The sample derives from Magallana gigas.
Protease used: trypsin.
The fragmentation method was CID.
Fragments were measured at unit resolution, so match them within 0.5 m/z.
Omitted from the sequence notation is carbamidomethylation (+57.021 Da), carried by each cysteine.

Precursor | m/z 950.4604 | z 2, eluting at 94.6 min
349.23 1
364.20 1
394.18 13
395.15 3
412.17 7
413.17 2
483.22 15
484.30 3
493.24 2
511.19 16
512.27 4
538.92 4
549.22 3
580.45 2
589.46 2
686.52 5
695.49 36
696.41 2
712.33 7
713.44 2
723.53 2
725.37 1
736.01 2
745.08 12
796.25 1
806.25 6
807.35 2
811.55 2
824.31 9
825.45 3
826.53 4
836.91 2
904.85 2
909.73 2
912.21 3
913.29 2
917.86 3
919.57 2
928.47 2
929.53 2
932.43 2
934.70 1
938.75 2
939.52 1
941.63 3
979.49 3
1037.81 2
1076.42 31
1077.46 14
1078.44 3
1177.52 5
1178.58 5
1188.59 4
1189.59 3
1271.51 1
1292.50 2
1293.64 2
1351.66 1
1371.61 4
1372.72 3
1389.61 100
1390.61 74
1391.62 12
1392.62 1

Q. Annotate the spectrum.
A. 1389.61 -> y13 | 1390.61 -> y13 iso1 | 695.49 -> y13^2 | 1076.42 -> y10 | 511.19 -> b4 | 483.22 -> a4 | 1077.46 -> y10 iso1 | 394.18 -> b3-18 | 745.08 -> y14^2 | 824.31 -> b7 | 412.17 -> b3 | 712.33 -> y6 | 806.25 -> b7-18 | 1177.52 -> y11 | 1178.58 -> y11 iso1 | 1371.61 -> y13-18 | 538.92 -> y10^2 | 826.53 -> y15^2 | 512.27 -> b4 iso1 | 1188.59 -> b11 | 825.45 -> b7 iso1 | 979.49 -> y9 | 1372.72 -> y13-18 iso1 | 1189.59 -> b11 iso1 | 549.22 -> y5 | 493.24 -> b4-18 | 713.44 -> y6 iso1 | 1292.50 -> y12 | 807.35 -> b7-18 iso1 | 413.17 -> b3 iso1 | 1293.64 -> y12 iso1

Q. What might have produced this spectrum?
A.
#1 FTYVPDTPPAVYGDTTR (confident, 99%)

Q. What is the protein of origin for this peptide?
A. 2-oxoisovalerate dehydrogenase subunit beta, mitochondrial (CGI_10011089, K1QL54), residues 35 to 51 (shared; other genes: 1).

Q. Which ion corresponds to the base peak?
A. The peak at m/z 1389.61 belongs to y13, i.e. the last 13 residues (PDTPPAVYGDTTR), charge 1+.

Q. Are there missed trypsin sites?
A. None present.

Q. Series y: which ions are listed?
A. y5, y6, y9, y10, y11, y12, y13, y14 and y15.